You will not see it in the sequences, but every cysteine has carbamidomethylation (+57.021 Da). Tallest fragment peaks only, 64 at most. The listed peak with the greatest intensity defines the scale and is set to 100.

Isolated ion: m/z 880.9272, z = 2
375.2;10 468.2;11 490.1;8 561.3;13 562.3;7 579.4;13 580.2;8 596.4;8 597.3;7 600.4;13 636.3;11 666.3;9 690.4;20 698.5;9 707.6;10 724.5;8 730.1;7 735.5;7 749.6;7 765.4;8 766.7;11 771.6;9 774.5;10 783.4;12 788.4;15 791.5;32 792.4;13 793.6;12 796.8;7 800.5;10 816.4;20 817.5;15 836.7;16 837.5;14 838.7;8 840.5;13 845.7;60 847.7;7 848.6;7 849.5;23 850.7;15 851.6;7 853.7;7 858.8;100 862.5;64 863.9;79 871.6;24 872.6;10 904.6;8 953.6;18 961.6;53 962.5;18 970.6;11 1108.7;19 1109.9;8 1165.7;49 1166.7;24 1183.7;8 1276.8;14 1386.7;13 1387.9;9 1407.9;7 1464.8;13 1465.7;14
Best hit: APQGNQGFGLTEADLDK (confidence 99%)
Mods: none; Formula: C75H117N21O28; Theoretical neutral mass: 1759.8377 Da; Bonds covered: 13 of 16; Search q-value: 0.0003
Peaks accounted for: y3 +LDK 375.2, y5 +AD 561.3, y6 +E 690.4, y7 +T 791.5, y8 +L 904.6, y9 +G 961.6, y10 +F 1108.7, y11 +G 1165.7, y13 +NQ 1407.9, y14 +G 1464.8, y15++ +Q 796.8, y16++ +P 845.7, b5 468.2, b6 +Q 596.4, b8 +GF 800.5, b10 +GL 970.6, b14 1386.7, y7-NH3 774.5, y16-H2O++ 836.7, b6-NH3 579.4, b7-NH3 636.3, b8-NH3 783.4, b10-NH3 953.6, b12-NH3 1183.7, y7 isotope 792.4, y9 isotope 962.5, y10 isotope 1109.9, y11 isotope 1166.7

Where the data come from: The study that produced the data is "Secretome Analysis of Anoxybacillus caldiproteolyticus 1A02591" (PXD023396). The biological material was derived from Thermaerobacillus caldiproteolyticus. Sample conditions: strain: 1A02591; material: culture supernatant (secretome); medium: casein medium (0.3% casein, 0.2% yeast extract, artificial seawater, pH 7.5); time: 12 h growth at 55°C; extract: TCA/acetone precipitated proteins, trypsin digest; genome: JAEILW000000000. Proteolytic enzyme: trypsin. Instrument used: LTQ Orbitrap Elite. Fragmentation used: CID. Fragment masses are of low resolution, good to about 0.5 m/z.